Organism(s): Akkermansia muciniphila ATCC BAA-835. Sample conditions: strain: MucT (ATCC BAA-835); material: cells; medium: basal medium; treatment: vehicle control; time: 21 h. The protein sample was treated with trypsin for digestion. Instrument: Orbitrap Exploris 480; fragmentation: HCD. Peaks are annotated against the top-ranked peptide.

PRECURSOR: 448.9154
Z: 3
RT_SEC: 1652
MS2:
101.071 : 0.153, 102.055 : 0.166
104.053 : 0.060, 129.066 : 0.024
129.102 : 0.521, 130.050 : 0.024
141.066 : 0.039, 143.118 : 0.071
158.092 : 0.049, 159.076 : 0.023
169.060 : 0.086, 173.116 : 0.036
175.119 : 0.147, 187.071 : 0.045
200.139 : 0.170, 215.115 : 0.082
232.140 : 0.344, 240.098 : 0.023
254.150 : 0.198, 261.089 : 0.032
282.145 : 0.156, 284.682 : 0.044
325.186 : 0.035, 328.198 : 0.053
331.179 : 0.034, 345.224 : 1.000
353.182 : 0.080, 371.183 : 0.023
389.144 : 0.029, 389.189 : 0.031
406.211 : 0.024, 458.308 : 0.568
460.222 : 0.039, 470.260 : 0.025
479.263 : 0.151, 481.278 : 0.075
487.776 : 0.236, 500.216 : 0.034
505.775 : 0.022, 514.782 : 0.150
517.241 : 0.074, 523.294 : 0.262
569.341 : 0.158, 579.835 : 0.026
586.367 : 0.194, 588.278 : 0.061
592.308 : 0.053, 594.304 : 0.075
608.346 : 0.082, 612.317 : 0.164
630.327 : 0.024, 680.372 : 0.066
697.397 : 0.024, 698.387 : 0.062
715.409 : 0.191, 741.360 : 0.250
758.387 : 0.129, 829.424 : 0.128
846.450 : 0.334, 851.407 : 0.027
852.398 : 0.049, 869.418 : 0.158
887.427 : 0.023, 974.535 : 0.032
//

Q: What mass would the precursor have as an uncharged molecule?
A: First m/z − 1.00728, then × 3: 1343.724 Da.

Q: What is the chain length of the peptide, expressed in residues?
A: It contains 12 residues.

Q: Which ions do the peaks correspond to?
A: 175.119 = y1 +R, 232.140 = y2 +G, 345.224 = y3 +L, 173.116 = y3(2+), 458.308 = y4 +I, 586.367 = y5 +Q, 715.409 = y6 +E, 846.450 = y7 +M, 974.535 = y8 +K, 487.776 = y8(2+), 523.294 = y9(2+) +A, 579.835 = y10(2+) +I, 608.346 = y11(2+) +G, 187.071 = b2 +EG, 630.327 = b6, 887.427 = b8 +EQ, 158.092 = y1-17, 215.115 = y2-17, 328.198 = y3-17, 569.341 = y5-17, 697.397 = y6-18, 698.387 = y6-17, 829.424 = y7-17, 479.263 = y8-17(2+), 514.782 = y9-17(2+), 169.060 = b2-18, 282.145 = b3-18, 353.182 = b4-18, 481.278 = b5-18, 612.317 = b6-18, 741.360 = b7-18, 371.183 = b7-18(2+), 869.418 = b8-18, 102.055 = a1, 159.076 = a2, 200.139 = int AK, 261.089 = int ME, 331.179 = int AKM, 460.222 = int AKME, 517.241 = int KMEQ, 101.071 = Imm-Q, 104.053 = Imm-M

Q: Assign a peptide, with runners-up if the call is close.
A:
#1 EGIAKMEQILGR (prob. 0.99)

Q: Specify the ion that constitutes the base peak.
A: What appears at m/z 345.224 is y3, namely the last 3 residues (LGR), charge 1+.

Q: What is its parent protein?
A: Pyruvate, phosphate dikinase (Amuc_1974, B2UNS1), residues 82 to 93.